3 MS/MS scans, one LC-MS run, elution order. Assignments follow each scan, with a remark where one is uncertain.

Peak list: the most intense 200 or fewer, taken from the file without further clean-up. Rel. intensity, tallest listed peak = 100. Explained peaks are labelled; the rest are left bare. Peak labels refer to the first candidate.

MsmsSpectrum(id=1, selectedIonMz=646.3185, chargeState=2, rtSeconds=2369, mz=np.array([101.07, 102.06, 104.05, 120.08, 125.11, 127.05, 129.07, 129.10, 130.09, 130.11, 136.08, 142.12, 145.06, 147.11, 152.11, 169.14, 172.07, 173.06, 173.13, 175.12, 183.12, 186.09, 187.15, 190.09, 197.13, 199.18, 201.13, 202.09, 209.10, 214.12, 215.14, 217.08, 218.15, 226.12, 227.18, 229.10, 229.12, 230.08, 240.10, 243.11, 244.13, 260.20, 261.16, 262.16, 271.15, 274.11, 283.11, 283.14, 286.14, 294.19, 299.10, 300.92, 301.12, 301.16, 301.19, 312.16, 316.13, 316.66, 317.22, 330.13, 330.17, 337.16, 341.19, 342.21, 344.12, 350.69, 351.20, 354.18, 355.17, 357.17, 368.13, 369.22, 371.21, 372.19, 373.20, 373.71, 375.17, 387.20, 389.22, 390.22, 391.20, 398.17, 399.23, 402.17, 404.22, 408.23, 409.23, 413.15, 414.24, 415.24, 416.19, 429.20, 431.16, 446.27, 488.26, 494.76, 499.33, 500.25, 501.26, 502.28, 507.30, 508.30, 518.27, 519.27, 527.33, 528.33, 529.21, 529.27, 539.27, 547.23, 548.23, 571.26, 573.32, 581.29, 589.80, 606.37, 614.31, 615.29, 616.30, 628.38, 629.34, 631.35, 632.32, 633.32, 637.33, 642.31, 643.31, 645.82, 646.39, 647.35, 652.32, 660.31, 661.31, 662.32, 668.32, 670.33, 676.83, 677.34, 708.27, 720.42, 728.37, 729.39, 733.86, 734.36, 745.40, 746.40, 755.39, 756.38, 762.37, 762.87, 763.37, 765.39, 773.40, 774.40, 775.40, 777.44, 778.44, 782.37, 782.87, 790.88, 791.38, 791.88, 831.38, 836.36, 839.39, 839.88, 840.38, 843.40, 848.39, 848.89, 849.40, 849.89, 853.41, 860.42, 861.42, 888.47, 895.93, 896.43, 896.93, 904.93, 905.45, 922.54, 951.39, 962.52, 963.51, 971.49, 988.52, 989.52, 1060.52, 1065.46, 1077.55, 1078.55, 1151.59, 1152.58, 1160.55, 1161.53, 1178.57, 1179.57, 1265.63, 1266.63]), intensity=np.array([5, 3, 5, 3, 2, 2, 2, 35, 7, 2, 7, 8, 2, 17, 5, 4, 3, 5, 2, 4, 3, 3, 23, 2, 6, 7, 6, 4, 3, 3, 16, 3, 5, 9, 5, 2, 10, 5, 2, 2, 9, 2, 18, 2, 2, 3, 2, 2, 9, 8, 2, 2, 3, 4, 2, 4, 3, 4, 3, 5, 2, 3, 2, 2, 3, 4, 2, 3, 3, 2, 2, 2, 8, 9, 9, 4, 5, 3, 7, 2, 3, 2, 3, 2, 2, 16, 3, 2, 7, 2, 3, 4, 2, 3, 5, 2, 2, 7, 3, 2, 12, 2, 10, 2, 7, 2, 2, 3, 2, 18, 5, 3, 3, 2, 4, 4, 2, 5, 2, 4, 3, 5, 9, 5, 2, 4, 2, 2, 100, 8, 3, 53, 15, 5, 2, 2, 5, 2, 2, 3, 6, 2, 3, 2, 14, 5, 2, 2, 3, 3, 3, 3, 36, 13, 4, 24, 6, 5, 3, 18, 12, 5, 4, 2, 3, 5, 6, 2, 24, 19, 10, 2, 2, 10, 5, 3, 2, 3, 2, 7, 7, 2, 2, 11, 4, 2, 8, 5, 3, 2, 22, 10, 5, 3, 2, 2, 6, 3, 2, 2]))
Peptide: no confident match

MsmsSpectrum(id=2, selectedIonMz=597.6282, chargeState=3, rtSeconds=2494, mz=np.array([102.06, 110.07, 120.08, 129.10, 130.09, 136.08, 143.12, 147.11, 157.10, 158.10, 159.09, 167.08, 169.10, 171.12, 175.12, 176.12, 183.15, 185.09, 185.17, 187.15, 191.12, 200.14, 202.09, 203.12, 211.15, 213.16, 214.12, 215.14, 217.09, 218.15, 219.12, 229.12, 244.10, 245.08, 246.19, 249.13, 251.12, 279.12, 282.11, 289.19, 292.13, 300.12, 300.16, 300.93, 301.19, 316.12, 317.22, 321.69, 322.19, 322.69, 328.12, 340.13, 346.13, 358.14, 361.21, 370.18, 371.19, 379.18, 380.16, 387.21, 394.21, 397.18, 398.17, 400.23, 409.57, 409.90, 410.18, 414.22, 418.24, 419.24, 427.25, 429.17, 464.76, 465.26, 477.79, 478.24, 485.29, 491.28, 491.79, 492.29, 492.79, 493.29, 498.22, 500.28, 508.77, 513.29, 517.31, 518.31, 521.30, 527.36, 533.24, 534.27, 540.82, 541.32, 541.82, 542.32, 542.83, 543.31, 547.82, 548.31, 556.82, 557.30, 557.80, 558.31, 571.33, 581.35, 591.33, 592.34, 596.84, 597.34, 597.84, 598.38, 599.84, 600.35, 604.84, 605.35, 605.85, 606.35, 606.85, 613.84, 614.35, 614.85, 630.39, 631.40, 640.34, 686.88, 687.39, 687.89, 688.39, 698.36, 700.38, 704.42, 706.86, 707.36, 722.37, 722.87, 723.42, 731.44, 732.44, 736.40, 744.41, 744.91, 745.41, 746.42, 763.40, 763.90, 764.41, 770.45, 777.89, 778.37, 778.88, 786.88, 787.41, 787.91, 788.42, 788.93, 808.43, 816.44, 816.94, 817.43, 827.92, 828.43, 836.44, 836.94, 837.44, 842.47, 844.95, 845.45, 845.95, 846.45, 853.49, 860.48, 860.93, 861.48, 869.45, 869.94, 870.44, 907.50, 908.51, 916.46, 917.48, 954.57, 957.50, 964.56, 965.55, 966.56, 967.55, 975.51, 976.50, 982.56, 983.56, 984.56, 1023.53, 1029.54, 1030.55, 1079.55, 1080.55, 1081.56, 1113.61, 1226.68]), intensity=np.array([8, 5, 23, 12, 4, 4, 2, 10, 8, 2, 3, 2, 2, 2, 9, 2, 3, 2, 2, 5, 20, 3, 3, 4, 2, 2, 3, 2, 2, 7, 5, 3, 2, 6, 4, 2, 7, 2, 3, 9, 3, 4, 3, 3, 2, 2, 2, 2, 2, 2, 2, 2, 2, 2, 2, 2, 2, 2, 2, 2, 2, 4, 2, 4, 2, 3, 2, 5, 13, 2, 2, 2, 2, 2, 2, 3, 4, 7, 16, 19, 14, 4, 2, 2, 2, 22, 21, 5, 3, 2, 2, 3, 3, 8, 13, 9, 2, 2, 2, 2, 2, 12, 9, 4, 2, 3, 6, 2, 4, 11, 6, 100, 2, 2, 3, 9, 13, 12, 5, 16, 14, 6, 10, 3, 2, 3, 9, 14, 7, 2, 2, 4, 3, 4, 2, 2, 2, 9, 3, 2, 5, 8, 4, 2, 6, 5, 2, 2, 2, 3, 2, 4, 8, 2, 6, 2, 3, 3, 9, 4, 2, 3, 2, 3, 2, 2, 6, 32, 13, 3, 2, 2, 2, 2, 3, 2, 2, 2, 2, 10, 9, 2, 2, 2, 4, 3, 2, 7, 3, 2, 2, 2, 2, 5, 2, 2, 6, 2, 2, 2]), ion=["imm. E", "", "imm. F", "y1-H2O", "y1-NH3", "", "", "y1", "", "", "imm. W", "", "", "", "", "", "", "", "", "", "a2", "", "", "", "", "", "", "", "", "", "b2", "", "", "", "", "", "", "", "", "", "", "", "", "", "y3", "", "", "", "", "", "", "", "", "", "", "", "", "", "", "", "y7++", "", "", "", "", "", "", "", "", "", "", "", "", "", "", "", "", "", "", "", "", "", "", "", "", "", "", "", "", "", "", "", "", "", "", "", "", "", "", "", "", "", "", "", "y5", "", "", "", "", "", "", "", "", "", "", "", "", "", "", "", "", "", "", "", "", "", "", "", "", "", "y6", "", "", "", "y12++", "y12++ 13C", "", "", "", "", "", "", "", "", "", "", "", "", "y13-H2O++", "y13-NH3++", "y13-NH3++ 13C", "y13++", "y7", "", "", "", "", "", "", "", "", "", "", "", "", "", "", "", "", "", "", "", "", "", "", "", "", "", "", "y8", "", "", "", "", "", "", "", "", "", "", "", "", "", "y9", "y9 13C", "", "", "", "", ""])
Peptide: AFENNWIESENRPGK
Match probability: 85%
Calculated mass: 1789.8384 Da
Intensity explained: 13%
Bonds covered: 9 of 14
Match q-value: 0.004
Stretches of unproven order: A1-F2, N4-W6, N11-R12, P13-G14
Another precursor seems to contribute: IPGSHVIIHSANPSDETLVEAAK, charge 4, m/z 597.07; its peaks: b2 211.15, y2 218.15, y3 289.19, y4 418.24, y5 517.31, b6 591.33, y6 630.39, b7 704.42, y7 731.44, y8 860.48, b9 954.57, y9 975.51, b12 1226.68

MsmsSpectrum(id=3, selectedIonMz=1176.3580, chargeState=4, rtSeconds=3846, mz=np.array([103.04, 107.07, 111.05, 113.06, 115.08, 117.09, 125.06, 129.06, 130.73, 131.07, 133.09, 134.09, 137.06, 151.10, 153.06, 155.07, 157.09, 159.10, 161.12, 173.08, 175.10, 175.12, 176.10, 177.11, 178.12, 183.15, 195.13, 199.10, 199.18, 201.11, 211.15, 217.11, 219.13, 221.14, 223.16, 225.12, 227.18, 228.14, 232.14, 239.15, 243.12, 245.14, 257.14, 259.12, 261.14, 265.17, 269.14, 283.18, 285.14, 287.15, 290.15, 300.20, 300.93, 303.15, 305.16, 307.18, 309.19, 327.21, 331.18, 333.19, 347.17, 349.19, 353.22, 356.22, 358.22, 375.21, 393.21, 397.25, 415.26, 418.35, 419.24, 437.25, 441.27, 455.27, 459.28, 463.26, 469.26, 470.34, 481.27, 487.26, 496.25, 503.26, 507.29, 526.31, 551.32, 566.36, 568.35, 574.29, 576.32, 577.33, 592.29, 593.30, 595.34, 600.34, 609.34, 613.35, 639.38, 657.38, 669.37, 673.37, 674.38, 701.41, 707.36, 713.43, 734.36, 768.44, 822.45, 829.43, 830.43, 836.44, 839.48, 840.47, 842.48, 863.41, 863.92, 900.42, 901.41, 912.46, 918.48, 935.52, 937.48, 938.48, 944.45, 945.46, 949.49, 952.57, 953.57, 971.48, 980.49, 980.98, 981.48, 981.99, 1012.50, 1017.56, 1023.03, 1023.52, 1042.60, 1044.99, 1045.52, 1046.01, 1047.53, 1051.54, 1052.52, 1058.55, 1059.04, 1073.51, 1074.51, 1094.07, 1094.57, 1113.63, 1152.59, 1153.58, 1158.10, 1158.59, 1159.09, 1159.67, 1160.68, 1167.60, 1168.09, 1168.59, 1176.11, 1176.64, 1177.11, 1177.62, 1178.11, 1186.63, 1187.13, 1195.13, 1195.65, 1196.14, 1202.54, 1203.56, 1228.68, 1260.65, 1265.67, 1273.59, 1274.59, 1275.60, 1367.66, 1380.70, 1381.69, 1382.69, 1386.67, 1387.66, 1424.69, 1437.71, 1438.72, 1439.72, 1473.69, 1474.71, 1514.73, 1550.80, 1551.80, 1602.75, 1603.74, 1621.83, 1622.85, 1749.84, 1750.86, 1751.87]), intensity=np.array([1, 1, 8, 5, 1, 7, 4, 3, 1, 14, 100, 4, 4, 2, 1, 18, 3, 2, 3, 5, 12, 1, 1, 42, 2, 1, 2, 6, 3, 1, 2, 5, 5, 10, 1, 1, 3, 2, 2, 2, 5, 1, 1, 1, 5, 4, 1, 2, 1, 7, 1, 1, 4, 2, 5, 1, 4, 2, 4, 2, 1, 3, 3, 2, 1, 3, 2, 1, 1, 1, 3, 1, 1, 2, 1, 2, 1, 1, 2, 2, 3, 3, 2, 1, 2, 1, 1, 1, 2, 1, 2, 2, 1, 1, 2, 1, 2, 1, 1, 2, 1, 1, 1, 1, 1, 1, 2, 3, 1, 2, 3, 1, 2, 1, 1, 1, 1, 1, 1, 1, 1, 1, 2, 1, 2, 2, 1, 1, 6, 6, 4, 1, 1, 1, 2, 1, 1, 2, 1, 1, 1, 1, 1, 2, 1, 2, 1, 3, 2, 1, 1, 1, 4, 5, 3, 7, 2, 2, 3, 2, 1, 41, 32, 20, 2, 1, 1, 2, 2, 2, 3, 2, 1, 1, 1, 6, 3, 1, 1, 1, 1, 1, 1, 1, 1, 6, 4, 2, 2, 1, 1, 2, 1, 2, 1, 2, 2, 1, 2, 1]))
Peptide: no confident match

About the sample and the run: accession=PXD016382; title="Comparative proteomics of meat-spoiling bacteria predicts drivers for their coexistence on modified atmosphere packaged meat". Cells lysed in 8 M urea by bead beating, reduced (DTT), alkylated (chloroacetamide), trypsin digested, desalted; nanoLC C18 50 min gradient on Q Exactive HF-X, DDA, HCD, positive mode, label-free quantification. Experimental condition: material: bacterial cells; medium: meat simulation medium; time: exponential growth phase. The digesting enzyme was trypsin. Fragment spectra were generated by HCD and measured on Q Exactive HF-X.